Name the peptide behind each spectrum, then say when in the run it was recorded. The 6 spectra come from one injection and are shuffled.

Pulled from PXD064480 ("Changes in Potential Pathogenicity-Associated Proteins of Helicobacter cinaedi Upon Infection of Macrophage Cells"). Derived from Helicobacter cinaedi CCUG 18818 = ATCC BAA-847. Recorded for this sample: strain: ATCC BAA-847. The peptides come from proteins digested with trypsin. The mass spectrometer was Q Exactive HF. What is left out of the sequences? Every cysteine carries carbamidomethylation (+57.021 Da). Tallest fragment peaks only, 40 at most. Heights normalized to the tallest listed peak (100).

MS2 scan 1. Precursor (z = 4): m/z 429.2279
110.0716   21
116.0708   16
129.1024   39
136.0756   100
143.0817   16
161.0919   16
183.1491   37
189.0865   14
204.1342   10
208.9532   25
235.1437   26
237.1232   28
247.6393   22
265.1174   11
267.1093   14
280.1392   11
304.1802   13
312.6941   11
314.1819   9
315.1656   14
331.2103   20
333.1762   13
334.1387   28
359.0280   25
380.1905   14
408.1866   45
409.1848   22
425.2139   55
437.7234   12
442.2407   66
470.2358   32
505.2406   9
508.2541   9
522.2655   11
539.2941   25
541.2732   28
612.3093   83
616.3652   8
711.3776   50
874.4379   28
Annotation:
- y2+, 204.1342
- y3+, 333.1762
- y4+, 470.2358
- y5+, 541.2732
- y6+, 612.3093
- y7+, 711.3776
- y8+, 874.4379
- y8++, 437.7234
- b3+, 314.1819
- b4+, 442.2407
- b5+, 539.2941
- y1-H2O+, 129.1024
- y3-H2O+, 315.1656
- b4-NH3+, 425.2139
- b5-NH3+, 522.2655
- internal-AA, 143.0817
- internal-ST-CO, 161.0919
- internal-ST, 189.0865
- internal-TY-CO, 237.1232
- internal-TY, 265.1174
- internal-HE, 267.1093
- internal-AAH, 280.1392
- internal-AAHE, 409.1848
- imm H, 110.0716
- imm Y, 136.0756
Possible sequences:
#1 KANQPISTYVAAHEGK (99%)
Recorded at 41.2 min

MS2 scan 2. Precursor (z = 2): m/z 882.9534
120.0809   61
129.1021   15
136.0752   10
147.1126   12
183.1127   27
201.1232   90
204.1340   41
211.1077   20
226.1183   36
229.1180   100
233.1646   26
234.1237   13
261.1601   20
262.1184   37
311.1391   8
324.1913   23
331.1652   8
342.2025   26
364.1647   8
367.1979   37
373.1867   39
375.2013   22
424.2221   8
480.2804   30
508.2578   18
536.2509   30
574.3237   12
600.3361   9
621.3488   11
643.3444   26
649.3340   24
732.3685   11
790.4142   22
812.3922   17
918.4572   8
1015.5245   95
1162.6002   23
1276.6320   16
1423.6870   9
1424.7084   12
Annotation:
- y1+, 147.1126
- y2+, 204.1340
- y3+, 367.1979
- y4+, 480.2804
- y5+, 643.3444
- y6+, 790.4142
- y8+, 1015.5245
- y9+, 1162.6002
- y10+, 1276.6320
- y11+, 1423.6870
- b2+, 229.1180
- b3+, 342.2025
- y1-H2O+, 129.1021
- b2-H2O+, 211.1077
- b3-H2O+, 324.1913
- b6-H2O+, 732.3685
- a2+, 201.1232
- internal-PQ, 226.1183
- internal-LF-CO, 233.1646
- internal-FN-CO, 234.1237
- internal-LF, 261.1601
- internal-FN, 262.1184
- internal-FY, 311.1391
- internal-FPQ, 373.1867
- internal-LFN, 375.2013
- internal-FYL, 424.2221
- internal-PQFY, 536.2509
- internal-PQFYL, 649.3340
- internal-PQFYLY, 812.3922
- imm F, 120.0809
- imm Y, 136.0752
Possible sequences:
#1 EVLFNFPQFYLYGK (99%)
Recorded at 122.4 min

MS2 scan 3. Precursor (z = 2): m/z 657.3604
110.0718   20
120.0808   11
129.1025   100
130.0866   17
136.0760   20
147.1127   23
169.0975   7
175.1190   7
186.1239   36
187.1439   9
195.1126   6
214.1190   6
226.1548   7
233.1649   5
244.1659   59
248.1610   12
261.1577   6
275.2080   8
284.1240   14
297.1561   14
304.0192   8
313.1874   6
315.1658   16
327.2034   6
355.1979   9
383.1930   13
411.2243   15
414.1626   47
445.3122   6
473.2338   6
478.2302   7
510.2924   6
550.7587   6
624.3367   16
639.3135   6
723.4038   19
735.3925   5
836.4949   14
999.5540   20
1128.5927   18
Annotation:
- y1+, 147.1127
- y2+, 248.1610
- y3+, 411.2243
- y4+, 510.2924
- y5+, 624.3367
- y6+, 723.4038
- y7+, 836.4949
- y8+, 999.5540
- y9+, 1128.5927
- b2+, 186.1239
- b3+, 315.1658
- b4+, 478.2302
- y1-H2O+, 129.1025
- y1-NH3+, 130.0866
- b2-NH3+, 169.0975
- b3-H2O+, 297.1561
- internal-VN, 214.1190
- internal-VNV, 313.1874
- internal-LVN, 327.2034
- imm Y, 136.0760
Possible sequences:
#1 GKEYLVNVYTK (99%)
Recorded at 55.4 min

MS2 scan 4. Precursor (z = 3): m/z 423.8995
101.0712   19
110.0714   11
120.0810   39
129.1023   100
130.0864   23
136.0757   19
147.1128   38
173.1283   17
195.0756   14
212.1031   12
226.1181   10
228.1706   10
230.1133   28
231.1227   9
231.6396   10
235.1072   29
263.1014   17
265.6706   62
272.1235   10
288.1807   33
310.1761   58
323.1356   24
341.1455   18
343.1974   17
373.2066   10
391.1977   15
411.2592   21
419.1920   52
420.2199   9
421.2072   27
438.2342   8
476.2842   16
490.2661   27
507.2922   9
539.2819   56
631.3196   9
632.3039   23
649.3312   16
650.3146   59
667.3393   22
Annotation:
- y1+, 147.1128
- y2+, 310.1761
- y3+, 438.2342
- y4+, 539.2819
- y5+, 667.3393
- b2+, 228.1706
- b3+, 343.1974
- b4+, 490.2661
- y1-H2O+, 129.1023
- y1-NH3+, 130.0864
- y3-NH3+, 421.2072
- y5-H2O+, 649.3312
- y5-NH3+, 650.3146
- internal-QT-H2O, 212.1031
- internal-QT, 230.1133
- internal-DF-CO, 235.1072
- internal-DF, 263.1014
- internal-KDF, 391.1977
- imm Q, 101.0712
- imm F, 120.0810
- imm Y, 136.0757
Possible sequences:
#1 VKDFIQTQYK (99%)
Recorded at 49.9 min

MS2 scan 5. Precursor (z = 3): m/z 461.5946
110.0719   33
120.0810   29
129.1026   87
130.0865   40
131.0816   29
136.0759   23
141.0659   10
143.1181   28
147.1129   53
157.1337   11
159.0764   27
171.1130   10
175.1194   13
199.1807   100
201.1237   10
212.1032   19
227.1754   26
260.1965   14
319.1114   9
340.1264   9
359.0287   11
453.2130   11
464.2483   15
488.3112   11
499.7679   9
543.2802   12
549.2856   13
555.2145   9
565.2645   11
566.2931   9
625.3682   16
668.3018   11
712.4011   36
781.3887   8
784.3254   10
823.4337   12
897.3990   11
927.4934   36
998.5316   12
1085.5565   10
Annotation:
- y1+, 147.1129
- y2+, 260.1965
- y4+, 488.3112
- y5+, 625.3682
- y6+, 712.4011
- y8+, 927.4934
- y8++, 464.2483
- y9+, 998.5316
- y9++, 499.7679
- y10+, 1085.5565
- y10++, 543.2802
- b2+, 227.1754
- y1-H2O+, 129.1026
- y1-NH3+, 130.0865
- y7-NH3+, 823.4337
- a2+, 199.1807
- internal-AS-CO, 131.0816
- internal-AS-H2O, 141.0659
- internal-AS, 159.0764
- internal-SHD, 340.1264
- internal-SHDL, 453.2130
- imm H, 110.0719
Possible sequences:
#1 LLASASQSHDLLK (99%)
Recorded at 55.0 min

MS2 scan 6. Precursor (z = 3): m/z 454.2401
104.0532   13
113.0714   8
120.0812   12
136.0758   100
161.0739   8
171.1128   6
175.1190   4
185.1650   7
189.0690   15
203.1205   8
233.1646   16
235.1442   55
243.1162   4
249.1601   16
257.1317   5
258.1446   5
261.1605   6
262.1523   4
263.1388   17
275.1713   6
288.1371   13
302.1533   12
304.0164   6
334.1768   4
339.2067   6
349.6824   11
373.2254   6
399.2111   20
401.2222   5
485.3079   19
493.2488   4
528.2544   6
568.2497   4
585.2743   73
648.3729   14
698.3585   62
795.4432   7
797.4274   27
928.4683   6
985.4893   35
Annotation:
- y1+, 175.1190
- y2+, 262.1523
- y3+, 399.2111
- y4+, 528.2544
- y5+, 585.2743
- y6+, 698.3585
- y6++, 349.6824
- y7+, 797.4274
- y8+, 928.4683
- y9+, 985.4893
- y9++, 493.2488
- b2+, 263.1388
- y5-NH3+, 568.2497
- a2+, 235.1442
- internal-GM-CO, 161.0739
- internal-IG, 171.1128
- internal-GM, 189.0690
- internal-GMV, 288.1371
- internal-IGM, 302.1533
- internal-YIG, 334.1768
- internal-IGMV, 401.2222
- imm M, 104.0532
- imm Y, 136.0758
Possible sequences:
#1 VYIGMVIGEHSR (99%)
Recorded at 72.8 min